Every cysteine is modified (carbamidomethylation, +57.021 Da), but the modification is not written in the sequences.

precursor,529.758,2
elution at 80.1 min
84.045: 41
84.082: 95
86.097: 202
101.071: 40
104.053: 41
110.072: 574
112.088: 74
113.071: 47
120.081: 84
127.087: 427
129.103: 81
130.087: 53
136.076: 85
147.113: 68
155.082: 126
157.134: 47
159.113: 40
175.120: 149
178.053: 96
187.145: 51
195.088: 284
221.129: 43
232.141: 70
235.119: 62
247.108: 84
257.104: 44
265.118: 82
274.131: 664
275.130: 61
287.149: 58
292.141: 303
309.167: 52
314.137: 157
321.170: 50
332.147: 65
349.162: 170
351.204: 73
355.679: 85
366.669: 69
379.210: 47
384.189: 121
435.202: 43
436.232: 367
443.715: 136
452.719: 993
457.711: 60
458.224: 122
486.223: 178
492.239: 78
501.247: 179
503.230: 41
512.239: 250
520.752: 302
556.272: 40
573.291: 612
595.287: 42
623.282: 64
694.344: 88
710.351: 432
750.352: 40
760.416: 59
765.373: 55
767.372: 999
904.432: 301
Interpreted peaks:
* 175.120 = y1+ +R
* 232.141 = y2+ +G
* 379.210 = y3+ +F
* 436.232 = y4+ +G
* 573.291 = y5+ +H
* 287.149 = y5++
* 710.351 = y6+ +H
* 355.679 = y6++
* 767.372 = y7+ +G
* 384.189 = y7++
* 904.432 = y8+ +H
* 452.719 = y8++
* 501.247 = y9++ +P
* 155.082 = b2+ +GP
* 292.141 = b3+ +H
* 349.162 = b4+ +G
* 486.223 = b5+ +H
* 623.282 = b6+ +H
* 750.352 = y7-NH3+
* 274.131 = b3-H2O+
* 127.087 = a2+
* 321.170 = a4+
* 458.224 = a5+
* 595.287 = a6+
* 520.752 = p-H2O++
* 195.088 = internal HG
* 235.119 = internal PH
* 332.147 = internal HGH
* 110.072 = immonium H
* 112.088 = immonium R-NH3
* 120.081 = immonium F
Sequences that fit:
- GPHGHHGFGR (99%)
Modified residues: none
Explained intensity: 76%
Cleavages seen: 9 of 9

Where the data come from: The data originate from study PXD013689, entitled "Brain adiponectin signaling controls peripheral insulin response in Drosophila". Derived from Drosophila melanogaster. Experimental condition: material: whole larvae lysate; extract: anti-Myc immunoprecipitation. The digest was prepared with trypsin. Acquisition instrument: Q Exactive.